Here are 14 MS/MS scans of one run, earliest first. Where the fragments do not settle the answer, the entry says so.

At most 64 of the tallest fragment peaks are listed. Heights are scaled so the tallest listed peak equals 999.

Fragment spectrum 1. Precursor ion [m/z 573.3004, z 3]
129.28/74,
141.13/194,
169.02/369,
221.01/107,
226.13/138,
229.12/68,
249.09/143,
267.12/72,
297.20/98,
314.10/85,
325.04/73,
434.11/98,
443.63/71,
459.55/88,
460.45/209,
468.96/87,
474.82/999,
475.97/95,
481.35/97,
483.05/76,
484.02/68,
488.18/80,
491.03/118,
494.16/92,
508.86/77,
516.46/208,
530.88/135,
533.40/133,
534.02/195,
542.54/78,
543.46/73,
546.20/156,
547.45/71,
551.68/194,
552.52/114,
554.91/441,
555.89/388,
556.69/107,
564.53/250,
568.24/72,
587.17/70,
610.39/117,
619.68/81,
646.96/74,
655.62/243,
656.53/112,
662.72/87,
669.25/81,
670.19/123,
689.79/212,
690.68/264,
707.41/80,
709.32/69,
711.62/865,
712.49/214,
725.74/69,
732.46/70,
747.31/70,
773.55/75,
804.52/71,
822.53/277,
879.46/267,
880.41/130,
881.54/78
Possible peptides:
1) GAPAPSEPPGAADKKPGK[Carbamyl], 0.45
2) GAPAPSEPPGAADKK[Carbamyl]PGK, 0.25
3) GAPAPSEPPGAADK[Carbamyl]KPGK, 0.15
4) something else, 0.15
The site of the modification is ambiguous.
Annotated peaks (best match):
mz,ion
226.13,b3
229.12,y2-18
297.20,b4
474.82,y14^3+
481.35,b6
530.88,y16^3+
554.91,y11^2+
610.39,b7 or y12-18^2+
619.68,y12^2+
662.72,y13^2+
707.41,b8
711.62,y14^2+
804.52,b9

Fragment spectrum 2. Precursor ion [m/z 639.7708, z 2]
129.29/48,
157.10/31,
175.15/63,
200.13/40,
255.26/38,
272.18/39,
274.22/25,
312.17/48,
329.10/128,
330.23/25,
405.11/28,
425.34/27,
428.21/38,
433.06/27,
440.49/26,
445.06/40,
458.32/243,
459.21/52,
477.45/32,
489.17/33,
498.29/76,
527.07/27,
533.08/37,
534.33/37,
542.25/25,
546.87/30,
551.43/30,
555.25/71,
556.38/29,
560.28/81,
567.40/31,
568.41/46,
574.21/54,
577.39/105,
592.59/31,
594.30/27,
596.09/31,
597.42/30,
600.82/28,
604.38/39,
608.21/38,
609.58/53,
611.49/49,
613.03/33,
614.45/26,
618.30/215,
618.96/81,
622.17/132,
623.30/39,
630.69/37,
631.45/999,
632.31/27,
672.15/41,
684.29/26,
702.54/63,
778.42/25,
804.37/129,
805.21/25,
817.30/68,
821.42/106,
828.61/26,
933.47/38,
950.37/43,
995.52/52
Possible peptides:
1) [Carbamyl]-RFDDEDEGPR, 0.85
2) something else, 0.15
Annotated peaks:
mz,ion
175.15,y1
200.13,b1
255.26,y2-17
272.18,y2
329.10,y3 or b2-18
458.32,y4
459.21,y4 isotope
555.25,y5-18
560.28,b4-17
577.39,b4
684.29,y6-18
804.37,b6-17
805.21,b6-17 isotope
817.30,y7
821.42,b6
933.47,b7-17
950.37,b7

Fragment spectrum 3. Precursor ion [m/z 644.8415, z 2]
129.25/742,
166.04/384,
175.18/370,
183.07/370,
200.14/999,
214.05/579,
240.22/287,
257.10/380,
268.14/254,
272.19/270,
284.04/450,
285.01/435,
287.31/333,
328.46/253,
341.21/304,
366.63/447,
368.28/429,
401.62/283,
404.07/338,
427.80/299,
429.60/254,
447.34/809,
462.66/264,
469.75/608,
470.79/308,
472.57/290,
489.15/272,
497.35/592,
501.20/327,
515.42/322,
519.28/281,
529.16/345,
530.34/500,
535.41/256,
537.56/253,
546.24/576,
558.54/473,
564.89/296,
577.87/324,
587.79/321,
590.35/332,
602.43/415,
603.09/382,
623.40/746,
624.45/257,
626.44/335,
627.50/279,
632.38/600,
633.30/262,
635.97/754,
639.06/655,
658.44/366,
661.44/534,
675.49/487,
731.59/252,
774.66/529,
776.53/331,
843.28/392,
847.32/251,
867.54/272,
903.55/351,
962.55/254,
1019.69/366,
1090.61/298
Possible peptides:
1) VGGATEVEVK[Carbamyl]EK, 0.75
2) VGGATEVEVKEK[Carbamyl], 0.15
The site of the modification is ambiguous.
Annotated peaks (best match):
mz,ion
129.25,a2 or y1-18
214.05,b3
368.28,b5-18
447.34,y3
515.42,b6
546.24,y4
635.97,prec-18^2+
675.49,y5
774.66,y6
903.55,y7

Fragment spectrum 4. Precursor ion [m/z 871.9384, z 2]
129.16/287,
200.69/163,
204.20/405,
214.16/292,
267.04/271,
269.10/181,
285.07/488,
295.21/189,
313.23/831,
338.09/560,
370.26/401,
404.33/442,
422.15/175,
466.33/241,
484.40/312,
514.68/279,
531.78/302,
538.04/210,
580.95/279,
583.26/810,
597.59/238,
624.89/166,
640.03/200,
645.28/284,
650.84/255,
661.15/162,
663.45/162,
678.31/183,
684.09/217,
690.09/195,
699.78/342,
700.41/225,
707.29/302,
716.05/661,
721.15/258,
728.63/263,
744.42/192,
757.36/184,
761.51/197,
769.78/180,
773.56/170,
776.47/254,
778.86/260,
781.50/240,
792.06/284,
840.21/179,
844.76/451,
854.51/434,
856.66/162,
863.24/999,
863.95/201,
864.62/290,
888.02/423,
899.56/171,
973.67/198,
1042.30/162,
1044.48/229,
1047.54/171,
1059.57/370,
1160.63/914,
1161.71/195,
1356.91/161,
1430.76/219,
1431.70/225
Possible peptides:
1) [Formyl]-QGVGNVTGNDKLQAEGK, 0.90
Annotated peaks:
mz,ion
129.16,a1 or y1-18
204.20,y2
214.16,b2
285.07,a3
295.21,b3-18
313.23,b3
370.26,b4
404.33,y4
466.33,b5-18
484.40,b5
580.95,y11^2+
583.26,b6
645.28,y6
716.05,y14^2+
773.56,y7
863.24,prec-18^2+
1059.57,y10
1160.63,y11
1161.71,y11 isotope
1430.76,y14
1431.70,y14 isotope

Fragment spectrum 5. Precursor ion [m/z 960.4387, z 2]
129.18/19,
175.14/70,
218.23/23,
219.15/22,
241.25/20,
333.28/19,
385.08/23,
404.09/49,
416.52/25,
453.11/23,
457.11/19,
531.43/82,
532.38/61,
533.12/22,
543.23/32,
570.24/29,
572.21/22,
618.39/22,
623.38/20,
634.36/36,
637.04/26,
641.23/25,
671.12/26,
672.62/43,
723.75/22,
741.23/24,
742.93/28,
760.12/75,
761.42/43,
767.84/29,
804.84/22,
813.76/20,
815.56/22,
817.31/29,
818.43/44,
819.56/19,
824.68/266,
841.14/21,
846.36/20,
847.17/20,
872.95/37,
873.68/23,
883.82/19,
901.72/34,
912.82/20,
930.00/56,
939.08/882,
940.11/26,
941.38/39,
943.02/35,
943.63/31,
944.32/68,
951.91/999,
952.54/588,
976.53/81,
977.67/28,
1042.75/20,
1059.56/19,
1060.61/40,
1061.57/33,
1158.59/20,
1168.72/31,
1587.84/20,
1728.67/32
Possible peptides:
1) [Carbamyl]-GGDEGTRLDQLTTENDR, 0.80
2) something else, 0.20
Annotated peaks:
mz,ion
175.14,y1
404.09,y3
533.12,y4
634.36,y5
760.12,y13^2+
824.68,y14^2+
944.32,b9
951.91,prec-18^2+
976.53,y8
977.67,y8 isotope
1168.72,b11-17
1728.67,b16-17

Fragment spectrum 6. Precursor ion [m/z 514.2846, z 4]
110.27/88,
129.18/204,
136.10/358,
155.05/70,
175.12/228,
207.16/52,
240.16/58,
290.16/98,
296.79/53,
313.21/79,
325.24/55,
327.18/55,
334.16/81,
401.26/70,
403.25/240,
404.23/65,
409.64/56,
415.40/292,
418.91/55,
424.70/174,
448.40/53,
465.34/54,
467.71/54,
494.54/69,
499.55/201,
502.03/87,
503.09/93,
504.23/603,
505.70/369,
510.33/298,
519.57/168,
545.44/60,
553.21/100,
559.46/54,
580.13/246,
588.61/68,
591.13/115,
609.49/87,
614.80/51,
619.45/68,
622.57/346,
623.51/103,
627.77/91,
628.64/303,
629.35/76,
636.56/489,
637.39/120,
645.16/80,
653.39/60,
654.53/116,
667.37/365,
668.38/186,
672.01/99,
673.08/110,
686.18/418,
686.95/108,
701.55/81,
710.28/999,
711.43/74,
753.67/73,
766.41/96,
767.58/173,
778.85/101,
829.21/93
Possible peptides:
1) [Carbamyl]-KLLTHPDRNGIVYTLDR, 0.45
2) K[Carbamyl]LLTHPDRNGIVYTLDR, 0.10
3) something else, 0.45
The site of the modification is ambiguous.
Annotated peaks (best match):
mz,ion
136.10,immonium Y
175.12,y1
290.16,y2
334.16,y5^2+
403.25,y3
404.23,y3 isotope
503.09,b8^2+
504.23,y4
519.57,y13^3+
553.21,y14^3+
619.45,b5-17
628.64,y16^3+
645.16,b11^2+
667.37,y5
668.38,y5 isotope
710.28,y12^2+
766.41,y6
778.85,y13^2+
829.21,y14^2+

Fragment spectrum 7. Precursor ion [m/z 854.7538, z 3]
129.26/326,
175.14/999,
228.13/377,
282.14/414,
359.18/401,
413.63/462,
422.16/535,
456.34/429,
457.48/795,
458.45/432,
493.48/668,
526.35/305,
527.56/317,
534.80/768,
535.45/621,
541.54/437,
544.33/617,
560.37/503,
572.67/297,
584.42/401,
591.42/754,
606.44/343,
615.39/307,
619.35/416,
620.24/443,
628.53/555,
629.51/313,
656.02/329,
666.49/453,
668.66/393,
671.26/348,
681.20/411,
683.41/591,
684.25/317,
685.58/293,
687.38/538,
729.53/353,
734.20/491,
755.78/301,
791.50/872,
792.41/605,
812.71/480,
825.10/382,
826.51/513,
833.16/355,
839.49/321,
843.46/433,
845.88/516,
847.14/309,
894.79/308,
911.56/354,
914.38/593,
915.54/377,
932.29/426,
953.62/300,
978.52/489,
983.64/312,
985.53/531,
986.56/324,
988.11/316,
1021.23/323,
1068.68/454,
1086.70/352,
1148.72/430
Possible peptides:
1) [Carbamidomethyl]-IREATSAGAATIGASGLDEDMEAIR, 0.70
2) something else, 0.30
Annotated peaks:
mz,ion
175.14,y1
359.18,y3
456.34,b3
493.48,b10^2+
619.35,y5
734.20,y6
825.10,y16^2+
843.46,b8
914.38,b9
915.54,b9 isotope
978.52,y8
985.53,b10
986.56,b10 isotope
1086.70,b11
1148.72,y10

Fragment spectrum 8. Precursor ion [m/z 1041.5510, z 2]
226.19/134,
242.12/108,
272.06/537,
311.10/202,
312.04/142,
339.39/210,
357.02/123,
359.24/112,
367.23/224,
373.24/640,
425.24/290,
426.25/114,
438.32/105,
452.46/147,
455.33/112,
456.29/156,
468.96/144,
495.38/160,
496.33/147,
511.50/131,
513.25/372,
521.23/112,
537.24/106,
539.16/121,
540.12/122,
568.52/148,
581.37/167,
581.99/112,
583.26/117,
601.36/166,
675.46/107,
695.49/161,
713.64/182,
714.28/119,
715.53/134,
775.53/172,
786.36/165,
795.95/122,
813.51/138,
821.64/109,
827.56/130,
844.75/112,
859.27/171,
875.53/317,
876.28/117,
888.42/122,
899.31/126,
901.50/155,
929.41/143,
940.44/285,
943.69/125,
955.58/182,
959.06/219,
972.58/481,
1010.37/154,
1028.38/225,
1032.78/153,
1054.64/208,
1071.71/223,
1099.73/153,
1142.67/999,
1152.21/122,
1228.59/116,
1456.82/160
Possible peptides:
1) EAAIQLSNIAVADANGK[Carbamyl]PTR, 0.90
Annotated peaks:
mz,ion
272.06,b3
367.23,b4-18
373.24,y3
495.38,b5-18
513.25,b5
583.26,y5-18
601.36,y5
695.49,b7-18
713.64,b7
715.53,y6
786.36,y7
827.56,b8
901.50,y8
940.44,b9
972.58,y9
1032.78,prec-18^2+
1054.64,y10-17
1071.71,y10
1142.67,y11
1456.82,y14

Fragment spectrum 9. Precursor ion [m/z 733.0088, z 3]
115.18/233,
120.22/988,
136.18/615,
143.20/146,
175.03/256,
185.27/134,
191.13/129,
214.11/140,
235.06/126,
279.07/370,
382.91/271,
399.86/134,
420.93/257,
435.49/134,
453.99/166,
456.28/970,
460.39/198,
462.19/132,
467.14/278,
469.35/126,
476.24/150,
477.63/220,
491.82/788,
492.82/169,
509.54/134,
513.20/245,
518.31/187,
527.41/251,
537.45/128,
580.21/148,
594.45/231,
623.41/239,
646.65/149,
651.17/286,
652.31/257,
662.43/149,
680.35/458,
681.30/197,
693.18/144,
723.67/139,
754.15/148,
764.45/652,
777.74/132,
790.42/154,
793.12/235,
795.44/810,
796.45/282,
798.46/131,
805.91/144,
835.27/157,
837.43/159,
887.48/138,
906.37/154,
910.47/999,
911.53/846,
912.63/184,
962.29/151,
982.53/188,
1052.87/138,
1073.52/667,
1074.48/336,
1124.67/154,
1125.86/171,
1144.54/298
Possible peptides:
1) AAHQGDALFAAAYDN[Deamidated]GYWVR, 0.98
Annotated peaks:
mz,ion
115.18,a2
120.22,immonium F
136.18,immonium Y
143.20,b2
175.03,y1
382.91,b8^2+
456.28,b9^2+
460.39,y3
491.82,b10^2+
518.31,b11-18^2+
527.41,b11^2+
537.45,y8^2+
580.21,b6
623.41,y4
662.43,y5-18
680.35,y5
681.30,y5 isotope
764.45,b8
795.44,y6
796.45,y6 isotope
910.47,y7
982.53,b10
1073.52,y8
1074.48,y8 isotope
1124.67,b12
1144.54,y9

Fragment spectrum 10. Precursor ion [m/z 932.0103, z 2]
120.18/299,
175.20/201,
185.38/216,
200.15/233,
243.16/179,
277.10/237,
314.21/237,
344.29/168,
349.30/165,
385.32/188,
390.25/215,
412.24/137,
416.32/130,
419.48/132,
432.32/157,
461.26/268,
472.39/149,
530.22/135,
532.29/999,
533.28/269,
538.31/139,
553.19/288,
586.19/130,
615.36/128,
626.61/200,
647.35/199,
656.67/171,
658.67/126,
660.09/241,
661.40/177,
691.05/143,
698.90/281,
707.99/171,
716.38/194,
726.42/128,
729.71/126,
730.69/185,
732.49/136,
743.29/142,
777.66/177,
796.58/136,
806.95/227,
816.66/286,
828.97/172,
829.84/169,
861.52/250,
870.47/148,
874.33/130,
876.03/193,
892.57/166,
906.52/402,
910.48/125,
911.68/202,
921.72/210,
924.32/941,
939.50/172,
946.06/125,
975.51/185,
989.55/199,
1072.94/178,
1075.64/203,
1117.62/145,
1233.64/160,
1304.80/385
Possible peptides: unidentified

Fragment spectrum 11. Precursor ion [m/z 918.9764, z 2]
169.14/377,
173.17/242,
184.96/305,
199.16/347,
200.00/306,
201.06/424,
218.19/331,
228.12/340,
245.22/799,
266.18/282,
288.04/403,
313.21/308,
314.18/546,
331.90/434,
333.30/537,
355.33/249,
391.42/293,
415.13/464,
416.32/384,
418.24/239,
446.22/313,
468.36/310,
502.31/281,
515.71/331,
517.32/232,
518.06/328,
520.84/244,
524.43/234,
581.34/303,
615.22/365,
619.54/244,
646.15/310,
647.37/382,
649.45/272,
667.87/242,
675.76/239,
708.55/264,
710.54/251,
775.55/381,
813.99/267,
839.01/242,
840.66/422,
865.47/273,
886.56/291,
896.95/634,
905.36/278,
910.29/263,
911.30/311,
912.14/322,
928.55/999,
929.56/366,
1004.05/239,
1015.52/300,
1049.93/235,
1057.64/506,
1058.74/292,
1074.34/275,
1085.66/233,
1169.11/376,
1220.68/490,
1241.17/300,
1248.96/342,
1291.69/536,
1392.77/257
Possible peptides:
1) LMSLTAYEPSGAVALN[Deamidated]AK, 0.99
Annotated peaks:
mz,ion
218.19,y2
245.22,b2
314.18,b3-18
333.30,y3
446.22,y4
517.32,y5
910.29,prec-18^2+
928.55,y10
929.56,y10 isotope
1057.64,y11
1058.74,y11 isotope
1220.68,y12
1291.69,y13
1392.77,y14

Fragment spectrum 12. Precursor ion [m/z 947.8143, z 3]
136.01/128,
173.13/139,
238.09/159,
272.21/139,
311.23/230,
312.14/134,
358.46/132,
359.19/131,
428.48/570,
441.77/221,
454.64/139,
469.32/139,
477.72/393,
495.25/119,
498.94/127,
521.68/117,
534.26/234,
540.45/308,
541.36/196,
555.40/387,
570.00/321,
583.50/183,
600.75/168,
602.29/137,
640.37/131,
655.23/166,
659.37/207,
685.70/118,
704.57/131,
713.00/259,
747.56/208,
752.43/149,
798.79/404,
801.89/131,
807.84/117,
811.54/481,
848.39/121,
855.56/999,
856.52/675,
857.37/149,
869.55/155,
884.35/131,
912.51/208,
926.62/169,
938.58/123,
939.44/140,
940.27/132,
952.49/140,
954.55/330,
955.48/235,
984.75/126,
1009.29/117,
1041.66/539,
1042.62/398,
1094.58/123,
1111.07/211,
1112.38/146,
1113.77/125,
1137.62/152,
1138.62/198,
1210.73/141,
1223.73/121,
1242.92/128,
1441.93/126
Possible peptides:
1) VGDLVVLELEETDETSGEAGLDALNPR, 0.85
2) something else, 0.15
Annotated peaks:
mz,ion
272.21,y2 or b3
428.48,y8^2+
583.50,b6
685.70,y6
798.79,y7
855.56,y8
856.52,y8 isotope
926.62,y9
938.58,b9
952.49,y18^2+
1009.29,y19^2+
1094.58,y11-18

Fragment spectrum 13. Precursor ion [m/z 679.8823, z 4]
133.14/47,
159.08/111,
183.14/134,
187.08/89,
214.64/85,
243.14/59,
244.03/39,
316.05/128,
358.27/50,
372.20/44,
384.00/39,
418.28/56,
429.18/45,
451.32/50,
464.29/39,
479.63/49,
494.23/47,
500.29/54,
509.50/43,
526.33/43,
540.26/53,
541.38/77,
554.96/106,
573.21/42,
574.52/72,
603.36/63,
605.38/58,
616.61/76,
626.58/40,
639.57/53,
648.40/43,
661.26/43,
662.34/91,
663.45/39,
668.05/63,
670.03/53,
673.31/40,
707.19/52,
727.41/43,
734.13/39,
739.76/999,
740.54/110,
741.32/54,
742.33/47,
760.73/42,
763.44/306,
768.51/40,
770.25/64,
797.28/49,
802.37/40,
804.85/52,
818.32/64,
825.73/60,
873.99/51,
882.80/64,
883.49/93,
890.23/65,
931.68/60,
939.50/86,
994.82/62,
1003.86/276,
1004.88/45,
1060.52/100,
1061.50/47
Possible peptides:
1) DAELAPLEIEDLLLRPTVAIDRPR as its M+1 isotope, 0.99
Annotated peaks:
mz,ion
159.08,a2
187.08,b2
214.64,y3^2+
316.05,b3
429.18,b4
500.29,b5
727.41,y6
739.76,y19^3+
763.44,y20^3+
768.51,b14^2+
939.50,y16^2+
1003.86,y17^2+
1060.52,y18^2+

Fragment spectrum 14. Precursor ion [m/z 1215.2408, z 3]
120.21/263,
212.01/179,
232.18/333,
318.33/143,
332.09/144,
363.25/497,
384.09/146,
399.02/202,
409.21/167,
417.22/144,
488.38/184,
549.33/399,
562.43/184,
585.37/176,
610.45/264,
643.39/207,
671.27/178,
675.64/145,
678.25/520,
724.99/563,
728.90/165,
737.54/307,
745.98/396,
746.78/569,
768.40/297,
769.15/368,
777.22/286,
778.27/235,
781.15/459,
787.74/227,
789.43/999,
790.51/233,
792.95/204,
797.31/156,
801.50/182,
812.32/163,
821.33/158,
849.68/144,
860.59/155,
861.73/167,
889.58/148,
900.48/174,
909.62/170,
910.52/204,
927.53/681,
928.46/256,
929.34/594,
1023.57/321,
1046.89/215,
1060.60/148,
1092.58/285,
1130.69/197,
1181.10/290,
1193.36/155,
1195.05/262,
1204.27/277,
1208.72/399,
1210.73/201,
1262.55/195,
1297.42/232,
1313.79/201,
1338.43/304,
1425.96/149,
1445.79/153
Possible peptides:
1) MGEPNLTALPVSSYSATFTVSPEGDGSK[Carbamyl]VEWMGR, 0.40
2) something else, 0.60
Annotated peaks:
mz,ion
120.21,immonium F
232.18,y2
363.25,y3
549.33,y4
678.25,y5
728.90,y20^3+
745.98,y13^2+
789.43,y14^2+
797.31,b8-17
812.32,y22^3+
860.59,b17^2+
889.58,y16^2+
910.52,b9-17
927.53,b9
928.46,b9 isotope
1092.58,y9
1210.73,b12

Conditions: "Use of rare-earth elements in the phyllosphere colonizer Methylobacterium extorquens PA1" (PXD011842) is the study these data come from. The origin of the sample is Methylorubrum extorquens PA1. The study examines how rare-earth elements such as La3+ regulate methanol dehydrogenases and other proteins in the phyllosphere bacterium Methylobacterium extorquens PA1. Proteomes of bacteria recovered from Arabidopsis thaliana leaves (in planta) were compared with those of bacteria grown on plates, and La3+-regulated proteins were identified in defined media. Protease for the digest: trypsin. Spectra from Orbitrap Fusion, fragmentation method HCD. Fragment tolerance: 0.5 m/z.